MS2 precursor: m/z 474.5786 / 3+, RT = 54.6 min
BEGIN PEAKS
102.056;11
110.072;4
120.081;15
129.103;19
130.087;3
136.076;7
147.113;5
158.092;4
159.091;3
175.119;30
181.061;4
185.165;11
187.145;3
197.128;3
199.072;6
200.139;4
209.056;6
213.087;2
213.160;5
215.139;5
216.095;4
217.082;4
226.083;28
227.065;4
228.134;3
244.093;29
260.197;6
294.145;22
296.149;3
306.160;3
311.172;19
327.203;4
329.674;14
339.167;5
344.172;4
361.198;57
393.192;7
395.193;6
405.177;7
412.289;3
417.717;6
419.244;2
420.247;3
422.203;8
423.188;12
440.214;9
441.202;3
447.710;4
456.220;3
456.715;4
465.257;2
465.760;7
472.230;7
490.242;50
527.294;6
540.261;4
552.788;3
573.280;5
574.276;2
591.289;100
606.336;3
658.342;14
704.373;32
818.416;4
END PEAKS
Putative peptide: LKAVPSDGNFSMR (high)
Modifications: none; Elemental formula: C61H100N18O19S; Theoretical neutral mass: 1420.7133 Da; Precursor mass error: +0.5 ppm; Organism: Mus musculus; Order not shown by the fragments: L1-V4, P5-N9
Marked peaks:
BEGIN PEAKS
102.056;11 ?
110.072;4 ?
120.081;15 Imm-F
129.103;19 ?
130.087;3 ?
136.076;7 ?
147.113;5 ?
158.092;4 y_1-NH3
159.091;3 ?
175.119;30 y_1
181.061;4 ?
185.165;11 ?
187.145;3 ?
197.128;3 ?
199.072;6 ?
200.139;4 ?
209.056;6 ?
213.087;2 ?
213.160;5 ?
215.139;5 ?
216.095;4 ?
217.082;4 ?
226.083;28 ?
227.065;4 ?
228.134;3 ?
244.093;29 ?
260.197;6 ?
294.145;22 ?
296.149;3 ?
306.160;3 y_2
311.172;19 ?
327.203;4 ?
329.674;14 ?
339.167;5 ?
344.172;4 ?
361.198;57 ?
393.192;7 y_3
395.193;6 ?
405.177;7 ?
412.289;3 b_4
417.717;6 ?
419.244;2 ?
420.247;3 ?
422.203;8 ?
423.188;12 ?
440.214;9 ?
441.202;3 ?
447.710;4 ?
456.220;3 ?
456.715;4 ?
465.257;2 ?
465.760;7 ?
472.230;7 ?
490.242;50 ?
527.294;6 ?
540.261;4 y_4
552.788;3 ?
573.280;5 ?
574.276;2 ?
591.289;100 ?
606.336;3 ?
658.342;14 ?
704.373;32 ?
818.416;4 ?
END PEAKS

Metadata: Sample: Mus musculus. Sample details: genotype: wild type; health: healthy. Digestion protease: trypsin. Fragment spectra were generated by HCD and measured on Q Exactive HF-X.